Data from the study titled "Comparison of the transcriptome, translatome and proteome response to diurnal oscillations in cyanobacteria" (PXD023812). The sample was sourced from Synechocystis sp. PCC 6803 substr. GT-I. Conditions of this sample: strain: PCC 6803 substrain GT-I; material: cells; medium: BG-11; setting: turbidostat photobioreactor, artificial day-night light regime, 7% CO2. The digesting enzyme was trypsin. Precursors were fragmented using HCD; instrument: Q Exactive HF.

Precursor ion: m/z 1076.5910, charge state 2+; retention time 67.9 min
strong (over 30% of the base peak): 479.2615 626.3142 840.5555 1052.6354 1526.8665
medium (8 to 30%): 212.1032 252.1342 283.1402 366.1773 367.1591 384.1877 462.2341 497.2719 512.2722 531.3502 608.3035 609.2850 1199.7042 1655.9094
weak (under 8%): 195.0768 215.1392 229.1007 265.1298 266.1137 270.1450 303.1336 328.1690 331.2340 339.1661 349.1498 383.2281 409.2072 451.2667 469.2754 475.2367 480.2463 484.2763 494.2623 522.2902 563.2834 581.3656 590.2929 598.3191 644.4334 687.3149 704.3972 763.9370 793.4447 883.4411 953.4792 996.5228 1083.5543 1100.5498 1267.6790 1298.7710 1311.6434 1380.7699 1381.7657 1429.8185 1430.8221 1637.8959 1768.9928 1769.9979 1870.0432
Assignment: NPATLEPMVFPDPVISIAIK - firm, 99%
Chemical formula: C100H162N22O28S | Calculated mass: 2151.1650 Da | Share of listed intensity explained: 89% | Cleavages seen: 13 of 19 | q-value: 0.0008 | Protein match: Elongation factor G 1 (fusA, P28371) | Protein's organism: Synechocystis sp. | Neutral mass: 2151.167 Da | Residues the ladder does not order: N1-P2, P11-D12, P13-V14, S16-I17, A18-K20
What each peak is: y3 at 331.2340, y5 at 531.3502, y6 at 644.4334, y8 at 840.5555, y10 at 1052.6354, y11 at 1199.7042, y12 at 1298.7710, y13 at 1429.8185, y14 at 1526.8665, y14++ at 763.9370, y15 at 1655.9094, y16 at 1768.9928, y17 at 1870.0432, b2 at 212.1032, b3 at 283.1402, b4 at 384.1877, b5 at 497.2719, b6 at 626.3142, b9 at 953.4792, b10 at 1100.5498, y15-H2O at 1637.8959, b2-NH3 at 195.0768, b3-H2O at 265.1298, b3-NH3 at 266.1137, b4-H2O at 366.1773, b4-NH3 at 367.1591, b5-H2O at 479.2615, b5-NH3 at 480.2463, b6-H2O at 608.3035, b6-NH3 at 609.2850, a5 at 469.2754, a6 at 598.3191, internal TL at 215.1392, internal PM at 229.1007, internal PAT-H2O at 252.1342, internal PAT at 270.1450, internal PMV at 328.1690, internal PATL at 383.2281, internal PDPV at 409.2072, internal PMVF at 475.2367, internal PATLE at 512.2722, internal PDPVI at 522.2902, internal PVISIA at 581.3656, internal PMVFPD at 687.3149, y13 iso1 at 1430.8221, y16 iso1 at 1769.9979